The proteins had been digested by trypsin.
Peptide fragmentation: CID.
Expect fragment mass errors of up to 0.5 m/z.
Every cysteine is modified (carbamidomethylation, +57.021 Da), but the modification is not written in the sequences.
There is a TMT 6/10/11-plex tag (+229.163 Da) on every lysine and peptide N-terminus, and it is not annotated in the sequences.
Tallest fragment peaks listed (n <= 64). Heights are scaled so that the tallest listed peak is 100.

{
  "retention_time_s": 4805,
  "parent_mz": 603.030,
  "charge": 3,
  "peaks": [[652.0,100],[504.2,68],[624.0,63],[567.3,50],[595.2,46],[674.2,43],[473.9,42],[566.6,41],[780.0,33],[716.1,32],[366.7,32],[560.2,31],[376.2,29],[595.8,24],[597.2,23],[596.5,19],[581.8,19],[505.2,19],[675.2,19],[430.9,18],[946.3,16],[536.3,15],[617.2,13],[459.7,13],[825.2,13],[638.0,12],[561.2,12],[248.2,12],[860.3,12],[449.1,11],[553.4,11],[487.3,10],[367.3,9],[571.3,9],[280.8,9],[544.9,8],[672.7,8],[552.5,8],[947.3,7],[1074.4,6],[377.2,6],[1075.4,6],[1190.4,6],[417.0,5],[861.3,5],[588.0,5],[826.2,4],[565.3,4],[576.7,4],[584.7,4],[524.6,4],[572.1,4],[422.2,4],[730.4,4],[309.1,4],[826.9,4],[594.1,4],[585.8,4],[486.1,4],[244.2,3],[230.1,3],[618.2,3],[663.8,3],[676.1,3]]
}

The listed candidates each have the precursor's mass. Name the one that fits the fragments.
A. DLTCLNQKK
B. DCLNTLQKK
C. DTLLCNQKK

The answer is B, DCLNTLQKK. Matching the b and y ions to the spectrum gives 9 for A, 11 for B and 8 for C.

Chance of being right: 99%
Peak assignments:
376.2 → y1
595.2 → y6 2+
652.0 → y7 2+
366.7 → b4 2+
946.3 → b6
473.9 → b6 2+
1074.4 → b7
716.1 → b8 2+
487.3 → b2-H2O
597.2 → precursor-H2O 3+
377.2 → y1 13C
947.3 → b6 13C